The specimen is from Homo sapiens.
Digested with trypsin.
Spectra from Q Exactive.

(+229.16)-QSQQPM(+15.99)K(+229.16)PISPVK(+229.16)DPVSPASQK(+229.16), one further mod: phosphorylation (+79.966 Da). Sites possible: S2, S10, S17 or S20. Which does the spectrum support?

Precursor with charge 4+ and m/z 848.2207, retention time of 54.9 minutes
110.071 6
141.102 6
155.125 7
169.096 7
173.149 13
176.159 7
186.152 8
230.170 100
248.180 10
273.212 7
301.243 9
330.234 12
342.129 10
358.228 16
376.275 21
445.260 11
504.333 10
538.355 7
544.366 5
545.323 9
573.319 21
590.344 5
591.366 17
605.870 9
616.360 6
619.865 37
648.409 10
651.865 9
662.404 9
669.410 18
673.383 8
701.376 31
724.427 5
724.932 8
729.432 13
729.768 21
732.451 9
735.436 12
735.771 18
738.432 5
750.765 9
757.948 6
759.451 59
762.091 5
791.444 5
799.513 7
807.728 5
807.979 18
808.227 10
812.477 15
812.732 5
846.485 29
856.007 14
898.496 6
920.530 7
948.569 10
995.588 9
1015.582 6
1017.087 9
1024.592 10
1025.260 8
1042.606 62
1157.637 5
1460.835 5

The assignment to S10 agrees with y6 at 846.485, y12++ at 856.007 and y8 at 1042.606, while the assignment to S17 does not. Checked against b2 at 445.260, b3 at 573.319 and b4 at 701.376: S10 fits, no fit for S2. Ion(s) y5 at 759.451, y6 at 846.485 and y8 at 1042.606: match for S10, no match for S20. The modification lies on S10, hence (+229.16)-QSQQPM(+15.99)K(+229.16)PIS(+79.97)PVK(+229.16)DPVSPASQK(+229.16).

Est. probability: 0.99
Annotated peaks: 376.275 -> y1, 504.333 -> y2, 591.366 -> y3, 662.404 -> y4, 759.451 -> y5, 846.485 -> y6, 1042.606 -> y8, 1157.637 -> y9, 757.948 -> y10++, 856.007 -> y12++, 358.228 -> b1, 445.260 -> b2, 573.319 -> b3, 701.376 -> b4, 651.865 -> b7++, 1024.592 -> y8-H2O, 995.588 -> y15-H3PO4++, 791.444 -> b10-H3PO4++, 330.234 -> a1, 545.323 -> a3, 673.383 -> a4, 141.102 -> internal PA-CO, 169.096 -> internal PA, 669.410 -> internal PVK(+229.16)D, 230.170 -> intact tag